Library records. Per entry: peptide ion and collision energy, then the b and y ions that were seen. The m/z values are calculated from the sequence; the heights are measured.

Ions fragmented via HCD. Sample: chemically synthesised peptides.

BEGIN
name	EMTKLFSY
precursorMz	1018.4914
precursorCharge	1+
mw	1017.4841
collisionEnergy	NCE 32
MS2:
182.081/20 [y1]
261.090/379 [b2]
269.113/94 [y2]
362.138/300 [b3]
416.182/42 [y3]
490.233/245 [b4]
529.266/13 [y4]
603.317/999 [b5]
657.361/181 [y5]
750.385/289 [b6]
758.408/64 [y6]
837.417/63 [b7]
END

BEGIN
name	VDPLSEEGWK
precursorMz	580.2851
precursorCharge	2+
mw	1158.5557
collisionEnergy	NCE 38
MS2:
147.113/163 [y1]
215.103/179 [b2]
312.155/42 [b3]
333.192/142 [y2]
390.214/300 [y3]
424.711/5 [y7^2]
473.237/229 [y8^2]
519.256/231 [y4]
648.299/111 [y5]
735.331/999 [y6]
848.415/530 [y7]
945.468/267 [y8]
1060.495/25 [y9]
END

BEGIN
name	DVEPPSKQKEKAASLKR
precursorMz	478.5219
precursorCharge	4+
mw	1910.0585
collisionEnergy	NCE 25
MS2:
175.119/14 [y1]
215.103/210 [b2]
344.145/58 [b3]
490.963/89 [y13^3]
523.314/999 [y14^3]
566.328/370 [y15^3]
574.367/14 [y5]
599.351/9 [y16^3]
645.404/9 [y6]
687.415/10 [y12^2]
735.941/29 [y13^2]
END

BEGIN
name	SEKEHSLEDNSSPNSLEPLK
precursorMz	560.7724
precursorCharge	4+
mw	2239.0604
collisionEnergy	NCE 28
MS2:
147.113/84 [y1]
173.092/20 [b3^2]
217.082/75 [b2]
260.197/15 [y2]
306.143/15 [b5^2]
349.659/12 [b6^2]
357.250/230 [y3]
390.507/19 [b10^3]
406.201/10 [b7^2]
419.518/10 [b11^3]
448.529/11 [b12^3]
449.256/999 [y8^2]
470.722/42 [b8^2]
486.292/107 [y4]
492.772/55 [y9^2]
528.236/107 [b9^2]
547.904/65 [b15^3]
585.257/267 [b10^2]
599.376/90 [y5]
628.773/346 [b11^2]
672.289/309 [b12^2]
686.408/238 [y6]
777.837/34 [b14^2]
800.451/152 [y7]
811.394/35 [b7]
821.353/32 [b15^2]
897.504/407 [y8]
984.536/14 [y9]
1055.464/16 [b9]
END